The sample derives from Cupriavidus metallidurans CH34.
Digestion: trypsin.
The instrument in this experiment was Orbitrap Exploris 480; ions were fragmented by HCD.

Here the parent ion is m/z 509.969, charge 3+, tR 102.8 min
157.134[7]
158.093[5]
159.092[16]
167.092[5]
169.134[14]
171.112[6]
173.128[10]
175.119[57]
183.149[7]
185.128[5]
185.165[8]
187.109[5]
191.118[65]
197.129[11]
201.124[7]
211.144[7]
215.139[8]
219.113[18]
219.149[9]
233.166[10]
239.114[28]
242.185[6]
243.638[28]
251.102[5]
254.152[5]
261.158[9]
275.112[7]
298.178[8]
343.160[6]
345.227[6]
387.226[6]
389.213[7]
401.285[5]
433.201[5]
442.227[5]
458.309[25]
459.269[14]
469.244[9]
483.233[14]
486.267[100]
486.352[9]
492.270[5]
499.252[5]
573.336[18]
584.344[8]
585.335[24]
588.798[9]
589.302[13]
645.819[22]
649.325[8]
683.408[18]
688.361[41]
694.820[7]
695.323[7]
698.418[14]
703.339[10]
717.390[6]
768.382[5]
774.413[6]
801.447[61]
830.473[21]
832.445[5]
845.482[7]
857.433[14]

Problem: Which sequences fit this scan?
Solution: IKGVADVFLVPVDR
Estimated probability: 99%

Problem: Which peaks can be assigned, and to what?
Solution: 158.09 -> y1-NH3, 175.12 -> y1, 242.19 -> b2, 243.64 -> y4 2+, 343.16 -> int(GVAD), 389.21 -> y3, 469.24 -> y4-NH3, 486.27 -> y4, 584.34 -> b6, 585.34 -> y5, 683.41 -> b7, 698.42 -> y6, 830.47 -> b8, 845.48 -> y7
Probably co-isolated: AFLDDLGLR (2+, m/z 510.28): 219.11 -> b2, 458.31 -> y4, 573.34 -> y5, 688.36 -> y6, 801.45 -> y7